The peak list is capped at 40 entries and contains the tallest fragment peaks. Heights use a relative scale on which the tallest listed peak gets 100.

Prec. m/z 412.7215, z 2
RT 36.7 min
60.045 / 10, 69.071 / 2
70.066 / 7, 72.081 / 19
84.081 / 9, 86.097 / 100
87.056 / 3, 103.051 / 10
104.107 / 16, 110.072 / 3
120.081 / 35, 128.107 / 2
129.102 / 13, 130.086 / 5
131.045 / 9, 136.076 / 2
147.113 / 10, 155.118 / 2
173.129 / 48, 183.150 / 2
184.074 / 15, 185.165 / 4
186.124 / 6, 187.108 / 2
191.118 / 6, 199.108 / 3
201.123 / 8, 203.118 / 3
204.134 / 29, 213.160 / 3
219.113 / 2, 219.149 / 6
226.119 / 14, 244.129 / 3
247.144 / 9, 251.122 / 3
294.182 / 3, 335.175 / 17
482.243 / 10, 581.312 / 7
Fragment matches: 60.045 = imm. S; 72.081 = imm. V; 84.081 = imm. K-NH3; 86.097 = imm. L/I; 103.051 = a_1; 120.081 = imm. F; 129.102 = y_1-H2O; 130.086 = y_1-NH3; 131.045 = b_1; 147.113 = y_1; 185.165 = int. IV-CO; 186.124 = y_2-H2O; 187.108 = y_2-NH3; 204.134 = y_2; 213.160 = int. IV; 219.149 = int. VF-CO; 226.119 = b_2-H2O; 244.129 = b_2; 247.144 = int. VF; 335.175 = y_3; 482.243 = y_4; 581.312 = y_5
Peptide call: [Carbamyl]-SIVFMGK [0.90]
Calculated monoisotopic mass: 823.4262 Da | Error: +2.7 ppm | Bond coverage: 6 of 6 | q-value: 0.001 | Stretches of unproven order: none

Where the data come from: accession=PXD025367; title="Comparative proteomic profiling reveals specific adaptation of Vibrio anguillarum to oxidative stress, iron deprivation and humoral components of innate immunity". The study examines how the fish pathogen Vibrio anguillarum adapts its proteome to conditions mimicking vibriosis: growth phase, oxidative stress, iron limitation and exposure to salmon serum (complement). Cell pellets and secretomes were profiled by label-free proteomics. Experimental condition: organism: Vibrio anguillarum. Enzyme: trypsin. MS/MS on Q Exactive, fragmentation by HCD.